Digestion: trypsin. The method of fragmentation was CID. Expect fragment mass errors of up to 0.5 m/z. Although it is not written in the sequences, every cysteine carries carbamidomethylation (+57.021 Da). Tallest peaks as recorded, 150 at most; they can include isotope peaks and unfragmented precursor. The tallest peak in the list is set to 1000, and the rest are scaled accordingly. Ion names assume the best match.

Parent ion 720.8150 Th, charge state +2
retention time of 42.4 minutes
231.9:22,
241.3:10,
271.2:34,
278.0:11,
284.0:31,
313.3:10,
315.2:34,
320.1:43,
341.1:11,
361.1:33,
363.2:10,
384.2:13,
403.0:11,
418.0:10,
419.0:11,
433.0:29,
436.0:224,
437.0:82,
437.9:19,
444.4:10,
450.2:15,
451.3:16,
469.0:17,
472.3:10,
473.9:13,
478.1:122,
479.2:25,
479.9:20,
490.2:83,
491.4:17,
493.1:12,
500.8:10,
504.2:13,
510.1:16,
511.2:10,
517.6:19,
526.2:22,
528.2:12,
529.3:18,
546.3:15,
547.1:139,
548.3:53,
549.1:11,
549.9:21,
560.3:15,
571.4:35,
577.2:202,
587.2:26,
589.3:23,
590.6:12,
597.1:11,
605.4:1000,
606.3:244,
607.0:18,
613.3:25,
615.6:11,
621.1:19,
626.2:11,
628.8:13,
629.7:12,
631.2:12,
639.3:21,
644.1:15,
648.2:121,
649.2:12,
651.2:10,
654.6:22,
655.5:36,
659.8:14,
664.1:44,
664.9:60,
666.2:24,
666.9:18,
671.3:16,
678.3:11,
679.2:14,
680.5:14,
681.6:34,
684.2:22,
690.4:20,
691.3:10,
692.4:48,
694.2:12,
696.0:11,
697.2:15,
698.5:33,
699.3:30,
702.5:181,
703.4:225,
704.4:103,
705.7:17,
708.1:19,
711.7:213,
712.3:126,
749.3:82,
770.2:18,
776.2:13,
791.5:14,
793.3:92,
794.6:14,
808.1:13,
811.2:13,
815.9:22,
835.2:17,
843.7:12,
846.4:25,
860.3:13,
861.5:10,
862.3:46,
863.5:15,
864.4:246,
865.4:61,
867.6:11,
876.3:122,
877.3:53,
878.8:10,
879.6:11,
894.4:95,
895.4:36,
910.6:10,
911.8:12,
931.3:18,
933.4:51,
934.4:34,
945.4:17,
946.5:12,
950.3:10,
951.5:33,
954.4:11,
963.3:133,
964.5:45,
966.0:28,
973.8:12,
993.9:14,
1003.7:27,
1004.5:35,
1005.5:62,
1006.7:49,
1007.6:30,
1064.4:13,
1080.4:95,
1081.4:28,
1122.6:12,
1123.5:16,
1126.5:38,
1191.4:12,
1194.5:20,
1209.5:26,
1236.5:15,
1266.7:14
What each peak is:
mz,ion
231.9,y2
361.1,y3
490.2,y4
547.1,y5
648.2,y6
749.3,y7
864.4,y8
963.3,y9
1126.5,y10
315.2,b3
478.1,b4
577.2,b5
692.4,b6
793.3,b7
894.4,b8
951.5,b9
1080.4,b10
1209.5,b11
846.4,y8-H2O
876.3,b8-H2O
933.4,b9-H2O
711.7,parent-H2O++
479.2,b4 isotope
491.4,y4 isotope
548.3,y5 isotope
649.2,y6 isotope
865.4,y8 isotope
895.4,b8 isotope
964.5,y9 isotope
1081.4,b10 isotope
Suggested sequence: [Acetyl]-ASNYVDTTGEEGR
P(correct): 99%
Modifications: acetylation on the N-terminus | Explained intensity: 35% | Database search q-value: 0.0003